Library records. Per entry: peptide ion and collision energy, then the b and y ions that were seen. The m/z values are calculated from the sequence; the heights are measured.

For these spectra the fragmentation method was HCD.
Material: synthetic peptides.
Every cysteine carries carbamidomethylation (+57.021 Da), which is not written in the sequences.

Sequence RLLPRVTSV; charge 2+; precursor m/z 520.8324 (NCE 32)
[118.086, 29%] <y1>
[205.118, 97%] <y2>
[270.192, 17%] <b2>
[306.166, 20%] <y3>
[318.719, 92%] <b5++>
[368.253, 16%] <b6++>
[383.277, 94%] <b3>
[418.777, 33%] <b7++>
[462.293, 65%] <b8++>
[480.329, 6%] <b4>
[561.336, 6%] <y5>
[658.388, 90%] <y6>
[771.472, 76%] <y7>
[884.556, 100%] <y8>

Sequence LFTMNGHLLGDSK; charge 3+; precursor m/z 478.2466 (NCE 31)
[147.113, 25%] <y1>
[234.145, 100%] <y2>
[261.160, 28%] <b2>
[349.172, 5%] <y3>
[362.207, 5%] <b3>
[385.214, 6%] <y7++>
[406.193, 25%] <y4>
[413.725, 5%] <y8++>
[470.746, 25%] <y9++>
[519.277, 28%] <y5>
[536.266, 30%] <y10++>
[586.790, 75%] <y11++>
[632.361, 25%] <y6>
[643.814, 2%] <b12++>
[660.324, 25%] <y12++>
[769.420, 13%] <y7>
[801.371, 3%] <b7>
[826.442, 20%] <y8>
[914.455, 3%] <b8>
[940.485, 40%] <y9>
[1071.525, 9%] <y10>

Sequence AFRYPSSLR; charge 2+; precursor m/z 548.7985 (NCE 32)
[175.119, 100%] <y1>
[219.113, 23%] <b2>
[280.164, 2%] <y5++>
[288.203, 7%] <y2>
[361.695, 3%] <y6++>
[375.214, 39%] <b3>
[405.201, 4%] <b7++>
[439.746, 12%] <y7++>
[461.743, 2%] <b8++>
[462.267, 8%] <y4>
[513.280, 6%] <y8++>
[538.277, 16%] <b4>
[559.320, 100%] <y5>
[635.330, 2%] <b5>
[722.383, 82%] <y6>
[809.394, 38%] <b7>
[922.478, 35%] <b8>

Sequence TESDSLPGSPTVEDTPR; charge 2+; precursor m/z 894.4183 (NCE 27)
[231.098, 6%] <b2>
[272.172, 2%] <y2>
[318.130, 3%] <b3>
[373.219, 5%] <y3>
[433.157, 5%] <b4>
[488.246, 2%] <y4>
[520.189, 5%] <b5>
[578.286, 13%] <y11++>
[617.289, 4%] <y5>
[633.273, 10%] <b6>
[634.828, 3%] <y12++>
[874.379, 2%] <b9>
[914.458, 14%] <y8>
[1001.490, 3%] <y9>
[1058.511, 5%] <y10>
[1155.564, 100%] <y11>
[1268.648, 3%] <y12>
[1355.680, 2%] <y13>

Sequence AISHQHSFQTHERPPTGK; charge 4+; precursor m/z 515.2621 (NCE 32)
[147.113, 8%] <y1>
[185.128, 16%] <b2>
[204.134, 3%] <y2>
[337.672, 4%] <b6++>
[461.249, 16%] <y8++>
[462.237, 5%] <y12+++>
[499.287, 5%] <y5>
[507.923, 4%] <y13+++>
[511.773, 7%] <y9++>
[575.802, 6%] <y10++>
[596.296, 15%] <y15+++>
[625.307, 100%] <y16+++>
[649.336, 11%] <y11++>
[663.001, 11%] <y17+++>
[692.852, 19%] <y12++>
[702.326, 5%] <b12++>
[761.369, 21%] <b7>
[784.431, 11%] <y7>
[825.411, 16%] <y14++>
[921.490, 6%] <y8>
[1022.538, 6%] <y9>

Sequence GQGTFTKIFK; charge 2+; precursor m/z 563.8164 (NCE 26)
[147.113, 17%] <y1>
[186.087, 43%] <b2>
[243.109, 8%] <b3>
[294.181, 19%] <y2>
[344.156, 6%] <b4>
[392.242, 1%] <y6++>
[407.265, 6%] <y3>
[442.766, 3%] <y7++>
[471.276, 33%] <y8++>
[592.273, 1%] <b6>
[636.408, 12%] <y5>
[720.367, 4%] <b7>
[783.476, 26%] <y6>
[833.452, 16%] <b8>
[884.524, 17%] <y7>
[941.545, 100%] <y8>
[980.520, 15%] <b9>

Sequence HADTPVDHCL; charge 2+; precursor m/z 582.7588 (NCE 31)
[209.103, 88%] <b2>
[292.133, 53%] <y2>
[324.130, 22%] <b3>
[425.178, 30%] <b4>
[429.191, 53%] <y3>
[437.196, 47%] <b8++>
[517.211, 65%] <b9++>
[544.218, 21%] <y4>
[621.299, 20%] <b6>
[736.326, 100%] <b7>
[740.340, 32%] <y6>
[873.385, 25%] <b8>
[956.414, 35%] <y8>
[1027.451, 23%] <y9>

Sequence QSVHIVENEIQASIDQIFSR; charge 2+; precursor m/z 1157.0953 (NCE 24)
[409.219, 4%] <y3>
[565.309, 12%] <b5>
[650.362, 12%] <y5>
[664.378, 8%] <b6>
[765.389, 4%] <y6>
[965.505, 8%] <y8>
[1000.016, 12%] <y17++>
[1036.542, 8%] <y9>
[1149.590, 100%] <b10>
[1164.601, 8%] <y10>
[1277.685, 4%] <y11>
[1520.770, 4%] <y13>
[1649.813, 8%] <y14>
[1748.881, 8%] <y15>

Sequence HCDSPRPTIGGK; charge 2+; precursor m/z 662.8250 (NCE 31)
[147.113, 16%] <y1>
[204.134, 5%] <y2>
[261.156, 18%] <y3>
[298.097, 68%] <b2>
[413.124, 30%] <b3>
[500.156, 13%] <b4>
[532.751, 6%] <b9++>
[561.261, 6%] <b10++>
[572.340, 10%] <y6>
[589.772, 12%] <b11++>
[594.296, 89%] <y11++>
[753.310, 7%] <b6>
[825.494, 20%] <y8>
[912.526, 56%] <y9>
[1027.553, 79%] <y10>
[1064.494, 8%] <b9>
[1178.537, 8%] <b11>
[1187.584, 100%] <y11>

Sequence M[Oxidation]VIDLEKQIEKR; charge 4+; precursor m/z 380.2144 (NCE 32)
[152.111, 2%] <y2++>
[175.119, 53%] <y1>
[247.111, 5%] <b2>
[267.836, 1%] <y6+++>
[273.174, 5%] <y4++>
[303.214, 89%] <y2>
[337.203, 8%] <y5++>
[348.545, 25%] <y8+++>
[386.887, 12%] <y9+++>
[401.251, 58%] <y6++>
[424.582, 9%] <y10+++>
[432.257, 66%] <y3>
[465.772, 49%] <y7++>
[475.222, 2%] <b4>
[522.314, 40%] <y8++>
[545.341, 62%] <y4>
[579.828, 100%] <y9++>
[636.370, 10%] <y10++>
[673.399, 79%] <y5>
[801.494, 18%] <y6>
[930.537, 9%] <y7>

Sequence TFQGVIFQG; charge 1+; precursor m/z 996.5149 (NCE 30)
[204.098, 44%] <y2>
[249.123, 38%] <b2>
[351.166, 58%] <y3>
[377.182, 43%] <b3>
[434.203, 100%] <b4>
[464.250, 31%] <y4>
[533.272, 87%] <b5>
[646.356, 28%] <b6>

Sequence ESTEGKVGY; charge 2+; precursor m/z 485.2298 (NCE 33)
[182.081, 41%] <y1>
[217.082, 12%] <b2>
[239.103, 30%] <y2>
[326.669, 2%] <y6++>
[338.171, 17%] <y3>
[377.193, 6%] <y7++>
[466.266, 11%] <y4>
[523.287, 100%] <y5>
[652.330, 39%] <y6>
[731.357, 2%] <b7>
[753.378, 22%] <y7>
[788.378, 2%] <b8>
[840.410, 5%] <y8>

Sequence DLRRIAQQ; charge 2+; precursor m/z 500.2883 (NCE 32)
[147.076, 9%] <y1>
[229.118, 1%] <b2>
[271.164, 1%] <b4++>
[275.135, 1%] <y2>
[363.224, 3%] <b6++>
[386.233, 2%] <y6++>
[427.254, 8%] <b7++>
[442.775, 100%] <y7++>
[541.320, 1%] <b4>
[615.357, 3%] <y5>
[725.442, 1%] <b6>